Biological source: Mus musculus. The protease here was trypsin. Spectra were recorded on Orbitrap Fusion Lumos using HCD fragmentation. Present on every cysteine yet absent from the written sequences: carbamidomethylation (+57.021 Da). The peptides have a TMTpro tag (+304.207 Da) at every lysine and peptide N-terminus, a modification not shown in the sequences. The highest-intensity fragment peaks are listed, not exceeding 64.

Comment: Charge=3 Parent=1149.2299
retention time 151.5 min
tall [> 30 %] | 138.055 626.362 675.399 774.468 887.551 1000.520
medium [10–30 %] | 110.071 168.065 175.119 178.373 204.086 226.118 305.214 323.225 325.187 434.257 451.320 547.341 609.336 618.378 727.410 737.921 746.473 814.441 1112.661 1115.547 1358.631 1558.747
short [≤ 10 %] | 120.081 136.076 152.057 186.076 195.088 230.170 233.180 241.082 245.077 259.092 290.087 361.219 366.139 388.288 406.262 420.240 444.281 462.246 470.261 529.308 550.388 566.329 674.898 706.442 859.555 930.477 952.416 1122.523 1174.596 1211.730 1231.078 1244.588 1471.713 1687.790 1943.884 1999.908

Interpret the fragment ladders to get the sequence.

The precursor appears at m/z 1149.2299 with charge 3+; its neutral mass is 3444.668 Da.

Reading the y ions from the C-terminus, with water plus a proton (19.018) as the start:
y1 175.119: +156.101 = R
y3 361.219: +186.100 = a gap, perhaps S + V
y5 529.308: +168.089 = a gap, perhaps A + P
y6 626.362: +97.054 = P
y7 727.410: +101.048 = T
y8 814.441: +87.031 = S
y9 1000.520: +186.079 = W
y10 1115.547: +115.027 = D
y11 1244.588: +129.041 = E
y12 1358.631: +114.043 = N
y13 1471.713: +113.082 = L/I
y14 1558.747: +87.034 = S
y15 1687.790: +129.043 = E
Going from the last y ion to the whole peptide (MH+): 1757.89 = an open gap

The b ions, taken from the N-terminus, build up from a proton (1.007):
b1 434.257: +433.250 = E with the terminal +304.21
b2 547.341: +113.084 = L/I
b3 618.378: +71.037 = A
b4 675.399: +57.021 = G
b5 774.468: +99.069 = V
b6 887.551: +113.083 = L/I
b8 1112.661: +225.110 = a gap, perhaps P + Q
b9 1211.730: +99.069 = V

Across the two ladders, b 1211.730 to the complement of y 1687.790: 547.16 = an open gap

So far the sequence reads ELAGVL<225.110>V<547.16>ESLNEDWSTP<168.089><186.100>R, with masses in place of the unread parts. L is written for L/I.

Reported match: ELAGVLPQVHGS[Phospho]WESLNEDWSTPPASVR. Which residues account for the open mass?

225.110 Da is PQ, whose residues add up to 225.111.
547.16 Da is HGS[Phospho]W, whose residues add up to 547.158.
168.089 Da is PA, whose residues add up to 168.090.
186.100 Da is SV, whose residues add up to 186.100.
The whole peptide comes to 3444.668 Da, against 3444.668 measured.

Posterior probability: 99%
What each peak is:
y1: 175.119
y3: 361.219
y5: 529.308
y6: 626.362
y7: 727.410
y8: 814.441
y9: 1000.520
y10: 1115.547
y11: 1244.588
y12: 1358.631
y13: 1471.713
y14: 1558.747
y15: 1687.790
b1: 434.257
b2: 547.341
b3: 618.378
b4: 675.399
b5: 774.468
b6: 887.551
b8: 1112.661
b9: 1211.730
b10^2: 674.898
y6-17: 609.336
y18-98: 1999.908
y22-98^2: 1231.078
b12-98^2: 737.921
b19-98^2: 1174.596
a1: 406.262
a5: 746.473
a6: 859.555
HG internal: 195.088
PQ internal: 226.118
ED internal: 245.077
PQV internal: 325.187
PQVH internal: 462.246
immonium H: 110.071
intact tag: 305.214